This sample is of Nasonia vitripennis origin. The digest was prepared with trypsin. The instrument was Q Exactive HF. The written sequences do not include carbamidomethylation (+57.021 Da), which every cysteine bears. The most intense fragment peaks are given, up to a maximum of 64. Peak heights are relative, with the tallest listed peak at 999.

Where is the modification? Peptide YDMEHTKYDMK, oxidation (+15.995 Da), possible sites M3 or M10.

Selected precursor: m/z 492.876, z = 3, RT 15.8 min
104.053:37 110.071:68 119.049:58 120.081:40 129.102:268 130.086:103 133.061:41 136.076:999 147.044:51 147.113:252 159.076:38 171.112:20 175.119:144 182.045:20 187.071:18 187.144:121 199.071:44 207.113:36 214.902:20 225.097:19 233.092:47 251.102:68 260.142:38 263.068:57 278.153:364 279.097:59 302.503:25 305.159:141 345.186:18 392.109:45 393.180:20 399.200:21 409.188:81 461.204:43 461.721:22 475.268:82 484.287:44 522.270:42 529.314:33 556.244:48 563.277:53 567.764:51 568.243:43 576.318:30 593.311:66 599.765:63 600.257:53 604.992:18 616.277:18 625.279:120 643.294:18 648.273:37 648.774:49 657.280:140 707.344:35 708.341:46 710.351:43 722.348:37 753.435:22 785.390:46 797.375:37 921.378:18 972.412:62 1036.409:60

The site is M3, that is, YDM[Oxidation]EHTKYDMK. Compatible with y2 at 278.153, y4 at 556.244 and y6 at 785.390: M3. Not compatible: M10.

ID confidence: near certain
Peaks accounted for:
| m/z | ion |
|---|---|
| 147.113 | y1 |
| 278.153 | y2 |
| 393.180 | y3 |
| 556.244 | y4 |
| 785.390 | y6 |
| 461.721 | y7++ |
| 599.765 | y9++ |
| 657.280 | y10++ |
| 279.097 | b2 |
| 921.378 | b7 |
| 129.102 | y1-H2O |
| 130.086 | y1-NH3 |
| 260.142 | y2-H2O |
| 567.764 | y9-CH4SO++ |
| 625.279 | y10-CH4SO++ |
| 648.273 | y10-H2O++ |
| 251.102 | a2 |
| 263.068 | internal DM[Oxidation] |
| 392.109 | internal DM[Oxidation]E |
| 104.053 | imm(M) |
| 110.071 | imm(H) |
| 136.076 | imm(Y) |
| 648.774 | y10-H2O++ iso1 |